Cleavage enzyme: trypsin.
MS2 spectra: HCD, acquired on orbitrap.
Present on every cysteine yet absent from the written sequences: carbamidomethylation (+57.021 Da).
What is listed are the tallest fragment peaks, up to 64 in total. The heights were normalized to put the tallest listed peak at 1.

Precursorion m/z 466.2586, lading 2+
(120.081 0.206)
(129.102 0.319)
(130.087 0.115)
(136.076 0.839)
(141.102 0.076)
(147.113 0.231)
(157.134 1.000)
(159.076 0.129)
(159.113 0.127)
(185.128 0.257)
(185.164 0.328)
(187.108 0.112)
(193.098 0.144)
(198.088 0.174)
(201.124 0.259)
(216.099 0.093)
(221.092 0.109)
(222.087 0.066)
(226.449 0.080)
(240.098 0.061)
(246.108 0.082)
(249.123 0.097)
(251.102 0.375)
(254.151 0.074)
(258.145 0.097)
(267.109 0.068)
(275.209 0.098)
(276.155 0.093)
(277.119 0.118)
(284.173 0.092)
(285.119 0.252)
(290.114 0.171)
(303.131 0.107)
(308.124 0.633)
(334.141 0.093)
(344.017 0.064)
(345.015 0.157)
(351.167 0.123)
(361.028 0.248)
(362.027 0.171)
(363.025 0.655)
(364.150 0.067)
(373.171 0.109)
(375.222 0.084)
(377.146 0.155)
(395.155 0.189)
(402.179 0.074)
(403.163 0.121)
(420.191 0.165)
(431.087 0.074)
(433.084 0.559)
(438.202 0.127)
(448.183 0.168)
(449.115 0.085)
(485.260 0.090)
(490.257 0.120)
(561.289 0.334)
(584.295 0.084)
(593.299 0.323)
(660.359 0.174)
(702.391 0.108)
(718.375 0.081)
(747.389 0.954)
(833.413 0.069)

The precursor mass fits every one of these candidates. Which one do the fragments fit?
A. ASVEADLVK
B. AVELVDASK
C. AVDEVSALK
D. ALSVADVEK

ALSVADVEK, choice D. Totals of matched b and y ions: 3 for A, 1 for B, 1 for C and 8 for D.

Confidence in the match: firm
Annotation: [(129.102, "y1-H2O"), (130.087, "y1-NH3"), (147.113, "y1"), (157.134, "a2"), (185.128, "b2"), (254.151, "b3-H2O"), (258.145, "y2-H2O"), (276.155, "y2"), (373.171, "int. SVAD"), (375.222, "y3"), (490.257, "y4"), (561.289, "y5"), (660.359, "y6"), (747.389, "y7")]